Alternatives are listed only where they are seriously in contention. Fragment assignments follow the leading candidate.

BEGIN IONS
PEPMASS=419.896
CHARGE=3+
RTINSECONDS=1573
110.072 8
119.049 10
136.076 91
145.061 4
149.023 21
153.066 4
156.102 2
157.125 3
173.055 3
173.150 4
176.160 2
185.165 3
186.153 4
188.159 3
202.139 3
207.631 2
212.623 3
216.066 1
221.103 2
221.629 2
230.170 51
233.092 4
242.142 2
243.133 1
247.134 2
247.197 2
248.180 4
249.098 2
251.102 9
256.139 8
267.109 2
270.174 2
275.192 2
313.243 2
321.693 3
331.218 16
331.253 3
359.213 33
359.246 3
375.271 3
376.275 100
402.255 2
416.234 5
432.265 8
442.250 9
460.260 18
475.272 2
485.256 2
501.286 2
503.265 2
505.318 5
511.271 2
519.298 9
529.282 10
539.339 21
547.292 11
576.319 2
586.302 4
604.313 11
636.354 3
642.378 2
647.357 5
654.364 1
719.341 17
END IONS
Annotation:
ion	m/z
y1	376.28
y2	539.34
y2^2	270.17
y3	654.36
b1	359.21
b2	460.26
b3	547.29
b4	604.31
b5	719.34
y1-17	359.25
y3-18	636.35
b2-18	442.25
b3-18	529.28
b4-18	586.30
a1	331.22
a2	432.27
a3	519.30
a4	576.32
int SG	145.06
int GD	173.06
Imm-Y	136.08
cleaved tag	230.17
What it could be:
1. [TMT6plex]-ETSGDYK[TMT6plex] (0.99)
Cleavages seen: 6 of 6
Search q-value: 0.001
Measured neutral mass: 1256.666 Da

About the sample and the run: Organism: Lathyrus oleraceus subsp. oleraceus. The sample: material: seed protein isolate. The protein sample was treated with trypsin for digestion. The peptide ions were fragmented by HCD; the mass spectrometer was Q Exactive.